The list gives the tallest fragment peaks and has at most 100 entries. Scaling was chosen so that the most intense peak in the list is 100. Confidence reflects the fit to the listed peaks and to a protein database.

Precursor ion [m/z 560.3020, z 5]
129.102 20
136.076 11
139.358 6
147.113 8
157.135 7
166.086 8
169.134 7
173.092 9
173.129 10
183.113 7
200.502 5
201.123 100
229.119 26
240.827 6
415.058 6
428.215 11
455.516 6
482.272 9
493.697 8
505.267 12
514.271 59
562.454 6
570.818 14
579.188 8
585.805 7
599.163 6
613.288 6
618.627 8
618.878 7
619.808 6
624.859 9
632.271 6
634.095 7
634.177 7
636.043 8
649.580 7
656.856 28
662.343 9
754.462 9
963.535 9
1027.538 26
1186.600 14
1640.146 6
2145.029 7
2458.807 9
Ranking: {"DIQAVESKLSDVTVTAIPM[Oxidation]SGKNIHK": "90%"}
Molecular formula: C120H205N33O41S | Error: +1.6 ppm | Bond coverage: 7 of 25 | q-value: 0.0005 | Protein: methylated diphthine methylhydrolase (LOC113492194, A0A7E5VAP7) | Residues: 5-30 | Protein's organism: Trichoplusia ni | Precursor neutral mass: 2796.474 Da
Fragment ions:
a2 201.123
y9²⁺ 514.271
y12²⁺ 656.856
y9 1027.538
b2 229.119
y1-H2O 129.102
b11 1186.600
y10²⁺ 570.818
y9-H2O²⁺ 505.267
b4 428.215
y12-CH4SO²⁺ 624.859
y9-CH4SO²⁺ 482.272
y9-CH4SO 963.535
TA internal 173.092
y1 147.113

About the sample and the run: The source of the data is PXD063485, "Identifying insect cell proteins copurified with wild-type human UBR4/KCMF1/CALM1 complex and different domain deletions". The sample analysed here came from Trichoplusia ni. Experimental condition: strain: High Five cells; material: purified recombinant human UBR4/KCMF1/CALM1 complex with copurified insect proteins; extract: HisTrap affinity and size-exclusion purification. The protease here was Asp-N. Recorded with HCD fragmentation (instrument: Orbitrap Exploris 480).